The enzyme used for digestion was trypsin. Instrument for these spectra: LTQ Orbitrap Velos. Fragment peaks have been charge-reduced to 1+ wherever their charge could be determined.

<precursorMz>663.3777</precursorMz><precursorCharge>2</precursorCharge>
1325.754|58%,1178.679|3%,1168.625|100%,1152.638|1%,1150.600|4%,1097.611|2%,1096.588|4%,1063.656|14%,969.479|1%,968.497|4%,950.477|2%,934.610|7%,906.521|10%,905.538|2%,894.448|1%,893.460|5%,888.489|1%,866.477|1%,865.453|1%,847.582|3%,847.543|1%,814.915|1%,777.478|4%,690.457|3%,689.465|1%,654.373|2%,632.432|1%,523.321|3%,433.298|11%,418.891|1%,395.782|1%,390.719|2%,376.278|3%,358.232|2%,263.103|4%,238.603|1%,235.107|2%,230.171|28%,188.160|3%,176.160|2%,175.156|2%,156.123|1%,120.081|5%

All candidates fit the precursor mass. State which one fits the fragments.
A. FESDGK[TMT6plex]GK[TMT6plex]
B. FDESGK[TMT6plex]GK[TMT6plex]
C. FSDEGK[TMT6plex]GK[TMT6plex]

(B)

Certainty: 0.99
Peak labels:
y1 376.278
y2 433.298
y4 847.582
y5 934.610
y6 1063.656
y7 1178.679
b2 263.103
b6 893.460
b7 950.477
y6-H2O 2+ 523.321
a2 235.107
precursor-H2O 2+ 654.373
precursor 1325.754
imm F 120.081
whole tag 230.171